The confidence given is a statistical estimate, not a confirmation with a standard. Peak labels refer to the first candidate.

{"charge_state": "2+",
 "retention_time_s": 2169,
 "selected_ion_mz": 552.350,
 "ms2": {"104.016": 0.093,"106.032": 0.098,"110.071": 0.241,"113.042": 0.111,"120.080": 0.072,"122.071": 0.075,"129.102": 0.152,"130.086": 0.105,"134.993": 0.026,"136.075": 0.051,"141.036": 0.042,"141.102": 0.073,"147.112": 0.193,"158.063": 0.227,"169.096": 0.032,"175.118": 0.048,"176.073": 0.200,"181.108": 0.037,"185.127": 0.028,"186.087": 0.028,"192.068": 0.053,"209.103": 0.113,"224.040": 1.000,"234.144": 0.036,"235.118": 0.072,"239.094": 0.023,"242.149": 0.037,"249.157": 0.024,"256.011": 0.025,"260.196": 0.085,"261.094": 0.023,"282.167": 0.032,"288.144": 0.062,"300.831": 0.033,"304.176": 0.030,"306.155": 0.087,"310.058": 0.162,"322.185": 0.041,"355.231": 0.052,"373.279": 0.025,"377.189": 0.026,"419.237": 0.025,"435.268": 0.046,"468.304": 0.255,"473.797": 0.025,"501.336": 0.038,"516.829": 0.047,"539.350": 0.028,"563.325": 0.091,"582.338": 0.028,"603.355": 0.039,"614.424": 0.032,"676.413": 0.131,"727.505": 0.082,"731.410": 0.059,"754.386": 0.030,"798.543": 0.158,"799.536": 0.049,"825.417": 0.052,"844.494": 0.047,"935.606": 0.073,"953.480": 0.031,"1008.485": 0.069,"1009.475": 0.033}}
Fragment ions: y_8²⁺ 468.304; imm(H) 110.071; y_1 147.112; y_7 798.543; y_1-H2O 129.102; y_1-NH3 130.086; b_3 306.155; y_2 260.196; y_6 727.505; y_8 935.606; a_2 141.102; b_3-H2O 288.144; b_7 731.410; internal LIQ 355.231; y_9²⁺ 516.829; b_8 844.494; internal HALI 435.268; internal HAL 322.185; b_6 603.355; y_4 501.336; b_2 169.096; y_5 614.424; b_4 377.189; internal PHAL 419.237; y_3 373.279
Peptide candidates:
1) APHALIQLIK (prob. 0.99)
Modified residues: none
Formula: C52H90N14O12
Calculated monoisotopic mass: 1102.6863 Da

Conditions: The digestion used trypsin. The spectra were recorded on Q Exactive HF.